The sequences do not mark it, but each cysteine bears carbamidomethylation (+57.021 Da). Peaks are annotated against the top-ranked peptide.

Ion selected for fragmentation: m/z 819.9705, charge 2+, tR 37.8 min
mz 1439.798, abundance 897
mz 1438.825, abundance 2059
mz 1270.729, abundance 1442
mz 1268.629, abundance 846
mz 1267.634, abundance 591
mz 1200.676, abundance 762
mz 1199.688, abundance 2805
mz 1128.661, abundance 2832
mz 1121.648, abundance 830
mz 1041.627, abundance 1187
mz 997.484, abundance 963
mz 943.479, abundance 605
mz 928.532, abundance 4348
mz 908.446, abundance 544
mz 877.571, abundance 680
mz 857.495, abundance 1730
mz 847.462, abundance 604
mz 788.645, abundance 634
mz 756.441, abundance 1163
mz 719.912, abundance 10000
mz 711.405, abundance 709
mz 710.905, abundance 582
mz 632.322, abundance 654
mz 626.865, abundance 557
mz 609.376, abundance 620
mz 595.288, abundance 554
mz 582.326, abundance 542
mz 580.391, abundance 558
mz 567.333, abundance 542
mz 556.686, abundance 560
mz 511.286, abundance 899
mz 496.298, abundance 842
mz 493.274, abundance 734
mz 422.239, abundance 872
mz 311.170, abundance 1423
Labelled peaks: 496.30: y4, 609.38: y5, 756.44: y6, 857.50: y7, 928.53: y8, 1041.63: y9, 1128.66: y10, 1199.69: y11, 1270.73: y12, 1438.83: y14, 719.91: y14^2, 511.29: b6, 711.41: b8, 626.87: y12-H2O^2, 710.91: y14-H2O^2, 422.24: b5-H2O, 493.27: b6-H2O, 311.17: int PAAA
Matches:
- SIPAAASLATFIHLAR - 99%
Modifications: none | Calculated mass: 1637.9253 Da | Precursor error: +0.7 ppm | Matched intensity: 75% | Source protein: diguanylate cyclase (MXAN_3705, Q1D632) | Precursor neutral mass: 1637.926 Da | Residues the ladder does not order: S1-I2, P3-A4, H13-R16

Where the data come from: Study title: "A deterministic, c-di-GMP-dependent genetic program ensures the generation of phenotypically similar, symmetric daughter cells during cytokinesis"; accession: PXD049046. Material from Myxococcus xanthus was analysed. Sample conditions: material: cells; treatment: biotin 100 µM and cephalexin 35 µg/ml; time: 4 h; medium: 1% CTT liquid medium; extract: streptavidin enrichment of biotinylated proteins, on-bead tryptic digest. Digestion: trypsin. Run on Orbitrap Exploris 480, fragmented with HCD.